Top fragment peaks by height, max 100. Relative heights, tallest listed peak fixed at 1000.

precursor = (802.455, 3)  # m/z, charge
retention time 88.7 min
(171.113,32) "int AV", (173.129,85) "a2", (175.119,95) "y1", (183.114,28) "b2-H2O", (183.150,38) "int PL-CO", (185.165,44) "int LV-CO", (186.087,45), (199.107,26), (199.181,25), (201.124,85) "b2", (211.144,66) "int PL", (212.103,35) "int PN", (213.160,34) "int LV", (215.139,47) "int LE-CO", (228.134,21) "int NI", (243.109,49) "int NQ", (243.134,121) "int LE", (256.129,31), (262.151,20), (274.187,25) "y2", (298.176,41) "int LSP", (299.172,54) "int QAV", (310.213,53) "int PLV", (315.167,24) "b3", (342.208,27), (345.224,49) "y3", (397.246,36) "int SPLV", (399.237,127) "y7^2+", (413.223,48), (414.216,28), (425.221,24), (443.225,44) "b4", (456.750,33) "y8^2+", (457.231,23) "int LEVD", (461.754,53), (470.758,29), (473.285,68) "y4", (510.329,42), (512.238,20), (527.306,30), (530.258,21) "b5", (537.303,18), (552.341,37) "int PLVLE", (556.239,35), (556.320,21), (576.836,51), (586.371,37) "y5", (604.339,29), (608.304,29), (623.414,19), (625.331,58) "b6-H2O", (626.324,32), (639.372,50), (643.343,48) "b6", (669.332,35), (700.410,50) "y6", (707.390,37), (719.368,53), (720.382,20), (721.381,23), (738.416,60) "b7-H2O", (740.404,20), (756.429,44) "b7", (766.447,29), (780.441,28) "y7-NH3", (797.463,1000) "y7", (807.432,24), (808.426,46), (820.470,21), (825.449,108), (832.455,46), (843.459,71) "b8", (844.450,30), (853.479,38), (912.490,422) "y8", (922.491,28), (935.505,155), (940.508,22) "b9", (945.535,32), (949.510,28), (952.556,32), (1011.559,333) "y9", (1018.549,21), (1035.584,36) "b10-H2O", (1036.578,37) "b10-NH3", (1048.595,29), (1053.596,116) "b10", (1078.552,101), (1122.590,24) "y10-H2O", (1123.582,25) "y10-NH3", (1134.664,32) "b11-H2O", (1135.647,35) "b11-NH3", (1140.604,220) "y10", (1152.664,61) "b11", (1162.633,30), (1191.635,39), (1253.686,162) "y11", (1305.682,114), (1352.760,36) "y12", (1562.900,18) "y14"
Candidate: TVNQSLLSPLVLEVDPNIQAVR
Confidence in the match: 99%
Runners-up: none
Molecular formula: C106H181N29O34
Calculated mass: 2404.3326 Da
Share of listed intensity explained: 70%
Cleavages seen: 20 of 21
Protein's organism: Homo sapiens
Observed mass: 2404.343 Da
Order taken from the database: T1-V2

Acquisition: Sample source (organism): Homo sapiens. Recorded for this sample: material: lung tissue; clinical group: lung adenocarcinoma tumor; method: nanoLC-MS/MS, Q Exactive Plus, data-dependent, label-free. The technique used to fragment the peptides was HCD.